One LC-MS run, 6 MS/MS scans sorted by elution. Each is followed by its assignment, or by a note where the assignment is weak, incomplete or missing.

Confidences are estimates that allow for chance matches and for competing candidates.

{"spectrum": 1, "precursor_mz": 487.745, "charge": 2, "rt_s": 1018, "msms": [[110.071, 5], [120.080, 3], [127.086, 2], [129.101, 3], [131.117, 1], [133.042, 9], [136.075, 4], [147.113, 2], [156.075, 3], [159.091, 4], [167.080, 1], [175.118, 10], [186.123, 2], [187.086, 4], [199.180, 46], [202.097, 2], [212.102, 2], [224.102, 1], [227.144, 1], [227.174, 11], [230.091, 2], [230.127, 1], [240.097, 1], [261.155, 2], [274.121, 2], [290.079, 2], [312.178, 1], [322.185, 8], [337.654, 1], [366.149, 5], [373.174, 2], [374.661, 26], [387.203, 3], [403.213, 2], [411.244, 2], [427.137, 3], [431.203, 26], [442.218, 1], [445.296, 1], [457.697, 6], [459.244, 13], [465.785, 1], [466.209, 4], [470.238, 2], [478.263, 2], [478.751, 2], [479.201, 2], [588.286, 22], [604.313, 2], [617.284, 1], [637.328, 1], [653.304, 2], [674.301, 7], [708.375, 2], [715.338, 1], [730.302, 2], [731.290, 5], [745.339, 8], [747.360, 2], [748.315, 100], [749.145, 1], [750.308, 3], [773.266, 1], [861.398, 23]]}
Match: LLC(cam)EHFR, probability 0.99
Mods: carbamidomethylation on C3; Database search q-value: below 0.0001
Annotation: 110.071 [H immonium]; 120.080 [F immonium]; 133.042 [C(cam) immonium]; 175.118 [y1]; 199.180 [a2]; 227.174 [b2]; 274.121 [internal-LC(cam)]; 290.079 [internal-C(cam)E]; 322.185 [y2]; 366.149 [y5-NH3^2]; 374.661 [y5^2]; 387.203 [b3]; 427.137 [internal-C(cam)EH]; 431.203 [y6^2]; 442.218 [y3-NH3]; 459.244 [y3]; 588.286 [y4]; 653.304 [b5]; 730.302 [y5-H2O]; 731.290 [y5-NH3]; 748.315 [y5]; 861.398 [y6]

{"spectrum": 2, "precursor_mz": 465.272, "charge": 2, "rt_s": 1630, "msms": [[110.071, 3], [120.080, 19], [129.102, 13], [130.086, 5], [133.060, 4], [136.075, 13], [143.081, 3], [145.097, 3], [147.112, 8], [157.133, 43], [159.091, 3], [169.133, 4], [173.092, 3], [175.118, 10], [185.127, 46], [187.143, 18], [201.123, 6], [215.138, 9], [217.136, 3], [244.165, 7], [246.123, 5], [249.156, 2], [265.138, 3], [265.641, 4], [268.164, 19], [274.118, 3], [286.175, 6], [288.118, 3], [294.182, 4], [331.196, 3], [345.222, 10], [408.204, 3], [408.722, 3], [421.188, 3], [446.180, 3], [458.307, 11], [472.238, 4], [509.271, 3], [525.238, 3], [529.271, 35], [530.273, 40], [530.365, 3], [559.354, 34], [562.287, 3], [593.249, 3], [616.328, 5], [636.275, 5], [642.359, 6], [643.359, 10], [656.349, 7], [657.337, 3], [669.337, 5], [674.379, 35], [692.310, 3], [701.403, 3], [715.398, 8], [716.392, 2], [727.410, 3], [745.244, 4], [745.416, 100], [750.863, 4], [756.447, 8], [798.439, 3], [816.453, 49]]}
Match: LAADTLAVR, probability 0.99
Mods: none; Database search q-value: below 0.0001
Annotation: 143.081 [internal-AA]; 157.133 [a2]; 175.118 [y1]; 185.127 [b2]; 187.143 [internal-TL-CO]; 215.138 [internal-TL]; 268.164 [internal-TLA-H2O]; 286.175 [internal-TLA]; 288.118 [internal-ADT]; 345.222 [y3]; 458.307 [y4]; 472.238 [b5]; 559.354 [y5]; 674.379 [y6]; 727.410 [y7-H2O]; 745.416 [y7]; 798.439 [y8-H2O]; 816.453 [y8]

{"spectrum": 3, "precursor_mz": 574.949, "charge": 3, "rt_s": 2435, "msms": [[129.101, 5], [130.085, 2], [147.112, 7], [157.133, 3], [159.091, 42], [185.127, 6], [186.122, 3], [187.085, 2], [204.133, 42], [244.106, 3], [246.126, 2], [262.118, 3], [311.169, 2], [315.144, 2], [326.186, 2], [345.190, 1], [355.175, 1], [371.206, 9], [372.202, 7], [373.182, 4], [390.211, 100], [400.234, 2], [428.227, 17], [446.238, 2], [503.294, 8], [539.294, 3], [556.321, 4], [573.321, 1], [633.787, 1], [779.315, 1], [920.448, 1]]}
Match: LTELSMQDEELMKR, probability 0.60
Annotation: 633.787 [y10^2]; 920.448 [y7]

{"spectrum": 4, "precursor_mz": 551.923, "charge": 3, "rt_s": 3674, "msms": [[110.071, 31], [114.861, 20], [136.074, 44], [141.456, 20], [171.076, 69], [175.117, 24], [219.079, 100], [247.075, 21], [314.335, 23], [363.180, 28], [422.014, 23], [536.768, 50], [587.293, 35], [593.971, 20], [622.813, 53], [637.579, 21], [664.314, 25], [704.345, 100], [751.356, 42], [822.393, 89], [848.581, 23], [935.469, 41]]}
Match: DMYATHLASGMLGMR, probability 0.99
Mods: none; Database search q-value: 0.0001
Annotation: 110.071 [H immonium]; 136.074 [Y immonium]; 175.117 [y1]; 219.079 [a2]; 247.075 [b2]; 363.180 [y3]; 536.768 [y10^2]; 587.293 [y11^2]; 622.813 [y12^2]; 664.314 [y6]; 704.345 [y13^2]; 751.356 [y7]; 822.393 [y8]; 935.469 [y9]

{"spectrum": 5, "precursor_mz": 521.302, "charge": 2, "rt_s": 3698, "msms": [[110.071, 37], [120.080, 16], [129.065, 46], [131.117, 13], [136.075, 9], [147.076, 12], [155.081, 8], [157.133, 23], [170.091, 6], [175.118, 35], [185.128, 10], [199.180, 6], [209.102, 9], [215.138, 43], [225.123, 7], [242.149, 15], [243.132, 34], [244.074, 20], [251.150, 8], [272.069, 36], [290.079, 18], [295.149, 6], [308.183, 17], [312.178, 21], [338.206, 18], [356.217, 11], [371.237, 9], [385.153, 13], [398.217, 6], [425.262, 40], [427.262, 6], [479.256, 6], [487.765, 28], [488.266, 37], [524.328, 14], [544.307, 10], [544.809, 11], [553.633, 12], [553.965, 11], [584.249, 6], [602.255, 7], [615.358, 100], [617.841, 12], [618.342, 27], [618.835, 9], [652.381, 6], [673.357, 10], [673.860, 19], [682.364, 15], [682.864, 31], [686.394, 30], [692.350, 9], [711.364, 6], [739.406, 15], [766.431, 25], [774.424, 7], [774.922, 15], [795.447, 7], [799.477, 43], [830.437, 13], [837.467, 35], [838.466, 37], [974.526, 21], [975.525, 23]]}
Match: EILAPFPVR, probability 0.90
Mods: none; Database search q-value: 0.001
Annotation: 120.080 [F immonium]; 175.118 [y1]; 215.138 [a2]; 225.123 [b2-H2O]; 243.132 [b2]; 308.183 [y5^2]; 338.206 [b3-H2O]; 356.217 [b3]; 371.237 [y3]; 615.358 [y5]; 686.394 [y6]; 799.477 [y7]
Probable co-eluting peptide: EC(cam)LQALEFLHANQVIHR (4+), giving 290.079 [b2]; 312.178 [y2]; 425.262 [y3]; 524.328 [y4]; 602.255 [b5]; 652.381 [y5]; 766.431 [y6]; 837.467 [y7]; 974.526 [y8]

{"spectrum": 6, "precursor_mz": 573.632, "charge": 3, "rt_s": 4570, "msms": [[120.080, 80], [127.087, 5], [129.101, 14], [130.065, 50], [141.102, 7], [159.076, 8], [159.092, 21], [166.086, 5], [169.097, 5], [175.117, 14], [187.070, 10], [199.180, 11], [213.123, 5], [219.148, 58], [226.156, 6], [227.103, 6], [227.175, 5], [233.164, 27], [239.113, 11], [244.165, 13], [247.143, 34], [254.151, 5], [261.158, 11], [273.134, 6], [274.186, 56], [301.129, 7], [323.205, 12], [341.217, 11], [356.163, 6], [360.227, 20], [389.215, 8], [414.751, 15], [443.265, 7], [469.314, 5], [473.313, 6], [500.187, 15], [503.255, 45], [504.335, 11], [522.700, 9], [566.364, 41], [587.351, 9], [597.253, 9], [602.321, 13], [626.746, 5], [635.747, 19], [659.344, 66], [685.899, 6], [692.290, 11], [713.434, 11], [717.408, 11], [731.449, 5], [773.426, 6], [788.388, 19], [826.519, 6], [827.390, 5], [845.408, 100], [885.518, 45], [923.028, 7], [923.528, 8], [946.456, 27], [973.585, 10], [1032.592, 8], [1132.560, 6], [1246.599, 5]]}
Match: FVLINWTGEGVNDVR, probability 0.99
Mods: none; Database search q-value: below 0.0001
Annotation: 120.080 [F immonium]; 159.076 [internal-TG]; 159.092 [W immonium]; 175.117 [y1]; 187.070 [internal-GE]; 199.180 [internal-LI-CO]; 219.148 [a2]; 227.175 [internal-LI]; 247.143 [b2]; 273.134 [internal-NW-CO]; 274.186 [y2]; 301.129 [internal-NW]; 341.217 [internal-LIN]; 360.227 [b3]; 389.215 [y3]; 473.313 [b4]; 503.255 [y4]; 587.351 [b5]; 602.321 [y5]; 659.344 [y6]; 773.426 [b6]; 788.388 [y7]; 827.390 [y8-H2O]; 845.408 [y8]; 946.456 [y9]

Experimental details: This sample is of Homo sapiens origin. Recorded for this sample: material: colon biopsy tissue; clinical group: severe ulcerative colitis; treatment: none (no infliximab history). Protein cleavage by trypsin. Acquisition: HCD on Orbitrap Exploris 480.